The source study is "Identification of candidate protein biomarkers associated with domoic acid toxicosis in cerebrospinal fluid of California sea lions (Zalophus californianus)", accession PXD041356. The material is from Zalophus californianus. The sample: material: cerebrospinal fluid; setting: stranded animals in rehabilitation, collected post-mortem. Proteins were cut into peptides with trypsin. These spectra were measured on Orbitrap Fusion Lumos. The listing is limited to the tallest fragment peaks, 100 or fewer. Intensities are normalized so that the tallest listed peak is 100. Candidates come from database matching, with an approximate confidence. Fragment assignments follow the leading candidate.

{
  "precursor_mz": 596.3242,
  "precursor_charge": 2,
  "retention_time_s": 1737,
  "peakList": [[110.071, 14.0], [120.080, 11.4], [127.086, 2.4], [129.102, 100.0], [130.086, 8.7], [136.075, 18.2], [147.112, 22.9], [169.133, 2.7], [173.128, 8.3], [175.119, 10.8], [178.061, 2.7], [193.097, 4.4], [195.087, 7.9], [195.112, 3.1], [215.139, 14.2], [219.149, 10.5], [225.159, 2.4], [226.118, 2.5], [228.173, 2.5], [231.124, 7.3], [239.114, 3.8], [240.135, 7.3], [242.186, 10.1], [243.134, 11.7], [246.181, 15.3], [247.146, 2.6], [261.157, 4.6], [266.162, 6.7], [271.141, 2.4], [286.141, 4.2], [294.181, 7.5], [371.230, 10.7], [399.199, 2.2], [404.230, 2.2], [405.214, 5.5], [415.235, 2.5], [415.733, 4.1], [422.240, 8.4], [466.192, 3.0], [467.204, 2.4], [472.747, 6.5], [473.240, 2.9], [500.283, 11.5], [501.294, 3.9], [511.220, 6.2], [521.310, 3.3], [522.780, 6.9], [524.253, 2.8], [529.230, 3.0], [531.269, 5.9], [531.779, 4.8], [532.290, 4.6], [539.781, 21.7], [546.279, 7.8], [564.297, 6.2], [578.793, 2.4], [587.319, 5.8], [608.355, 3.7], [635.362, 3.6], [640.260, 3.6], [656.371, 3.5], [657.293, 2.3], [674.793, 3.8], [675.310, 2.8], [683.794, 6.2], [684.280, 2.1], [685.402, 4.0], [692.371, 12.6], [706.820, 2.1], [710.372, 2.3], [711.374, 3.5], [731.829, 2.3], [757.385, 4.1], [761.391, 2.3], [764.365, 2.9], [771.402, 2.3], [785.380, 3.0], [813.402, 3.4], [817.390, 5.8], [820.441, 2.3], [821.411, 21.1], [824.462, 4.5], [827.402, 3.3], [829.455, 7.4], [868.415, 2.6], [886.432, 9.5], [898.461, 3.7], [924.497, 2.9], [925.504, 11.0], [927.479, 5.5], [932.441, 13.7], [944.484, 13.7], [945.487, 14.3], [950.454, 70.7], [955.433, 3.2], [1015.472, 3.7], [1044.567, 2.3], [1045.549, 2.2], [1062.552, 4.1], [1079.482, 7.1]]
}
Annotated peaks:
120.080 → F immonium
129.102 → y1-H2O
130.086 → y1-NH3
147.112 → y1
225.159 → b2-NH3
242.186 → b2
271.141 → internal GNV
294.181 → y2
371.230 → b3
399.199 → internal GNVQ
404.230 → y3-H2O
405.214 → y3-NH3
422.240 → y3
521.310 → y4
531.269 → y9-NH3++
539.781 → y9++
587.319 → precursor-H2O++
635.362 → y5
692.371 → y6
821.411 → y7
898.461 → b8
932.441 → y8-H2O
950.454 → y8
Peptide: LKEEGNVQFK
Probability correct: 99%
Alternative assignments: none
Modified residues: none | Backbone bonds with an ion: 9 of 9 | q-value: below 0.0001 | From protein: Tetratricopeptide repeat protein 1 (TTC1, A0A6J2DVJ8) | Location: 120-129 | Neutral mass: 1190.634 Da | Residues the ladder does not order: none
Further peaks fit a co-eluting peptide: KHTLSYVDVK (2+, m/z 595.33): y2 246.181, b2 266.162, y6 710.372, b7 829.455, y8 924.497, b8 944.484